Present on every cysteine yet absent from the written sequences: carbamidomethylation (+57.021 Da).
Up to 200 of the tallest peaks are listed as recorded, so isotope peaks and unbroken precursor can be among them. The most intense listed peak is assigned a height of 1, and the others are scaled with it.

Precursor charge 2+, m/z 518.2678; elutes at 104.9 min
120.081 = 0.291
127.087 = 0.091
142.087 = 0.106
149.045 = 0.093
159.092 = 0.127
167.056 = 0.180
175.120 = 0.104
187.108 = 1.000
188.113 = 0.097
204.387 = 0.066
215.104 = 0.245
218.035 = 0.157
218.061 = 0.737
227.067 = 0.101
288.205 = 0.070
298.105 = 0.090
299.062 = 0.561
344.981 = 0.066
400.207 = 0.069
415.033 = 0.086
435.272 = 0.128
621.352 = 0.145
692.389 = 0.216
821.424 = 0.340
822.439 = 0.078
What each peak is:
m/z 175.120: y1 +R
m/z 288.205: y2 +L
m/z 435.272: y3 +F
m/z 621.352: y4 +W
m/z 692.389: y5 +A
m/z 821.424: y6 +E
m/z 215.104: b2 +DV
m/z 187.108: a2
m/z 120.081: immonium F
m/z 159.092: immonium W
m/z 188.113: a2+i
Call: DVEAWFLR
Chance of being right: 99%
Mods: none
Elemental formula: C49H70N12O13
Calculated mass: 1034.5185 Da
Error: +2.4 ppm
Share of listed intensity explained: 53%
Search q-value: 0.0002
Precursor neutral mass: 1034.521 Da
Stretches of unproven order: D1-V2

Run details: The sample was obtained from Mus musculus. Skin fractionated by sequential buffers; 10 µg soluble protein or 5 mg pellet reduced, alkylated, PNGase-F deglycosylated, Lys-C/trypsin digested, C18 desalted; LC-MS/MS on Q Exactive HF. Conditions of this sample: material: back skin; extract: enzymatic decellularization (phospholipase A2). Protein cleavage by trypsin. Data acquired on Q Exactive HF.